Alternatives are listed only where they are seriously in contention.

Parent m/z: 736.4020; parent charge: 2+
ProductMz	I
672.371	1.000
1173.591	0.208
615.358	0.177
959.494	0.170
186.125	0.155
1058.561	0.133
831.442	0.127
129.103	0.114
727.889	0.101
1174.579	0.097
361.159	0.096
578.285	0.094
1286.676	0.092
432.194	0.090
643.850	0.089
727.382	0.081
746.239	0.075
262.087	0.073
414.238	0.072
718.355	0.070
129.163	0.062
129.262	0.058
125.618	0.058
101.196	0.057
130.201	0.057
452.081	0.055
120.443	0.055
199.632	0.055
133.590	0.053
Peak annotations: 615.358 = y6, 831.442 = y8, 959.494 = y9, 1058.561 = y10, 1173.591 = y11, 1286.676 = y12, 643.850 = y12^2, 186.125 = b2, 414.238 = b4, 578.285 = y11-18^2, 727.382 = prec-18^2, 727.889 = prec-17^2
Putative IDs:
* GKIDVQSEPGKGTR (confidence 90%)
Elemental formula: C61H106N20O22
Precursor error: +7.1 ppm
Bonds covered: 6 of 13
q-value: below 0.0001
Protein: Chemotaxis protein CheA (C3Y92_01645, A0A4V0YQE4)
Residues: 558-571
Neutral mass: 1470.789 Da
Stretches of unproven order: G1-K2, S7-E8, P9-R14

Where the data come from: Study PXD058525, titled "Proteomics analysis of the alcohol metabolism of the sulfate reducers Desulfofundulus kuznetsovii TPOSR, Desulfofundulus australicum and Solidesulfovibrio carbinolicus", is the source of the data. Experimental condition: material: cells; genotype: wild type; treatment: electron donor: ethanol; dose: 20 mM; medium: sulfate basal medium with cobalt and vitamin B12; time: mid-exponential phase. The peptides come from proteins digested with trypsin. MS instrument: Orbitrap Exploris 480 | fragmentation: HCD.